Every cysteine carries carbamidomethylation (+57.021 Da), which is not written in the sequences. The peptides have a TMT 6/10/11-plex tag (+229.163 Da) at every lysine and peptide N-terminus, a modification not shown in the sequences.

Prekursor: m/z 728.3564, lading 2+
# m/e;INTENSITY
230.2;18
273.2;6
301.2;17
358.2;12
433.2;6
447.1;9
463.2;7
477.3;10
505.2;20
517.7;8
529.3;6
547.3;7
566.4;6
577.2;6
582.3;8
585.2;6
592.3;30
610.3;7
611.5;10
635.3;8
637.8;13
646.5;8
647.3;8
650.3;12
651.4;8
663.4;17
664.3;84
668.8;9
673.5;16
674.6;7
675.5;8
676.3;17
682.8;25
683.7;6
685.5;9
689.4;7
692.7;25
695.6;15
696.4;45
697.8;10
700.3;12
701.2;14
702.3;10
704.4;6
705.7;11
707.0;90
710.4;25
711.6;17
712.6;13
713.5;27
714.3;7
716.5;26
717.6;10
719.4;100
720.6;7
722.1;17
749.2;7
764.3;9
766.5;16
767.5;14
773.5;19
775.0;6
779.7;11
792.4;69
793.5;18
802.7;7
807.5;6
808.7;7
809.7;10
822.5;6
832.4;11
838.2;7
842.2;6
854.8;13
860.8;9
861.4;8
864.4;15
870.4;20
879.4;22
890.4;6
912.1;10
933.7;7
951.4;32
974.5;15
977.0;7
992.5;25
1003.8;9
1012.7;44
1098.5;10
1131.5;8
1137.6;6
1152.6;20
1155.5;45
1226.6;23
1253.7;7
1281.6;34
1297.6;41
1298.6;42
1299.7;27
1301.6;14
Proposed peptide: AGFSAESLCER
Chance of being right: 99%
Chemical formula: C58[13C]4H99N16[15N]O21S
Calculated monoisotopic mass: 1454.7027 Da
Bond coverage: 10 of 10
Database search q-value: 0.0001
Source protein: Propionate--CoA ligase (Acss2, A0A8I6GJ11)
Position in protein: 206-216
Species: Rattus norvegicus
Precursor neutral mass: 1454.698 Da
Order taken from the database: none
Annotated peaks:
a1: 273.2
b1: 301.2
b2: 358.2
y3-NH3: 447.1
a3: 477.3
b3: 505.2
y4: 577.2
b4: 592.3
a5: 635.3
b5: 663.4
y5: 664.3
precursor-H2O(2+): 719.4
b6: 792.4
b7-H2O: 861.4
y7: 864.4
b7: 879.4
y8: 951.4
b8-H2O: 974.5
b8: 992.5
y9: 1098.5
y10-H2O: 1137.6
b9: 1152.6
y10: 1155.5
a10: 1253.7
b10: 1281.6

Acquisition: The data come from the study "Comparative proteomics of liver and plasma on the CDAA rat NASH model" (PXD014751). The sample was taken from Rattus norvegicus. Experimental condition: strain: Han Wistar (RjHan:WI); time: 12 weeks on diet; diet: CDAA and CSAA animals mixed in one TMT plex. Proteins were subjected to digestion with trypsin. Which instrument and fragmentation? Orbitrap Fusion Lumos and CID. Fragment tolerance: 0.5 m/z.